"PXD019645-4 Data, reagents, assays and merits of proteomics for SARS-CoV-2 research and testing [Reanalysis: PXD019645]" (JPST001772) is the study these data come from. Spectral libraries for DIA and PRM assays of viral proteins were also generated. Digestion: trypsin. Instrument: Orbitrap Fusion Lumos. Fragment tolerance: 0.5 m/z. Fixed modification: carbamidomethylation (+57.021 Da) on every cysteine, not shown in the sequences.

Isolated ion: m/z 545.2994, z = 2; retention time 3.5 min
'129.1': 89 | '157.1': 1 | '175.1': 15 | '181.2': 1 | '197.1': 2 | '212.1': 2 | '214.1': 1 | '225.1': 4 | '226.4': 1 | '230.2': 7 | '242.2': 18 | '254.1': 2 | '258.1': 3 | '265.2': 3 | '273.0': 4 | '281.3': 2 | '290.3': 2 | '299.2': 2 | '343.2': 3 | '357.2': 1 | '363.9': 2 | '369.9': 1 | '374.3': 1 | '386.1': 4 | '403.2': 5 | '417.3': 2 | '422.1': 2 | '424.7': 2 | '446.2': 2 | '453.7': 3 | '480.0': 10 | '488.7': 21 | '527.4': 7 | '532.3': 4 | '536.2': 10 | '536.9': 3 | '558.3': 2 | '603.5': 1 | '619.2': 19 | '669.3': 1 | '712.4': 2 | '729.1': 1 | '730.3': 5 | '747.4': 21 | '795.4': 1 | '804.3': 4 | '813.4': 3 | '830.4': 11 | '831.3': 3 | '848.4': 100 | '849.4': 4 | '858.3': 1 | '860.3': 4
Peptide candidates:
  LKTQSELDR, 99%
Modified residues: none
Calculated mass: 1088.5826 Da
Backbone bonds with an ion: 7 of 8
Fragment assignments:
m/z 848.4: y7+
m/z 747.4: y6+
m/z 488.7: y8++
m/z 619.2: y5+
m/z 242.2: b2+
m/z 175.1: y1+
m/z 830.4: y7-H2O+
m/z 536.2: precursor-H2O++
m/z 480.0: y8-H2O++
m/z 730.3: y6-NH3+
m/z 403.2: y3+
m/z 849.4: y7+ isotope
m/z 532.3: y4+
m/z 225.1: b2-NH3+
m/z 343.2: b3+